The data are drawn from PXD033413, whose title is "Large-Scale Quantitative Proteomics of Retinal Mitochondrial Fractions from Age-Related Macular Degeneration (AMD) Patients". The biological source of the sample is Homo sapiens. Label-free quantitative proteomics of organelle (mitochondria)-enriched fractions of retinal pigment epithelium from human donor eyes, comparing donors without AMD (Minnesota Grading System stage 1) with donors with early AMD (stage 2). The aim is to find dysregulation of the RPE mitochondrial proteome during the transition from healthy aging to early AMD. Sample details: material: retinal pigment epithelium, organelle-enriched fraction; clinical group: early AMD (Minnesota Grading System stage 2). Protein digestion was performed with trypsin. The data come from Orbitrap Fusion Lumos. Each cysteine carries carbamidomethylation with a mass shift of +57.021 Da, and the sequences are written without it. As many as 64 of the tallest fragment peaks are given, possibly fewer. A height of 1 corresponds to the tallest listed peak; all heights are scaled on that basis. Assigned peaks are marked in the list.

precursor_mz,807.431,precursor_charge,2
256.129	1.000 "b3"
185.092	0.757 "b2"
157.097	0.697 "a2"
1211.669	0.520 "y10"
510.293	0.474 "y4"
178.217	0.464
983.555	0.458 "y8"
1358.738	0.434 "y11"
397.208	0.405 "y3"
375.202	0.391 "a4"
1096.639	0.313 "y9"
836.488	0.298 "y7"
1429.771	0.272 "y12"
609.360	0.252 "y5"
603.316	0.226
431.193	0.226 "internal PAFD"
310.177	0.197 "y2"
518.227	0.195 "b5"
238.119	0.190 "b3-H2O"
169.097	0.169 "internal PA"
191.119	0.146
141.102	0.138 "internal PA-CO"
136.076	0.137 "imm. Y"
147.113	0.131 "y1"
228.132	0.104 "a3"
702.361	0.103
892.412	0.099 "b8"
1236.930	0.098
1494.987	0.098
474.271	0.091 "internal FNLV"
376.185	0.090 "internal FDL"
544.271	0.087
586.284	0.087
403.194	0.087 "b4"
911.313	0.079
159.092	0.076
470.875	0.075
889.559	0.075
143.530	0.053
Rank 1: SPAFDLFNLVLSYK
Match probability: 0.99
Cleavages seen: 12 of 13 | Organism: Homo sapiens | Measured neutral mass: 1612.847 Da | Order not fixed by the main ion series: S1-P2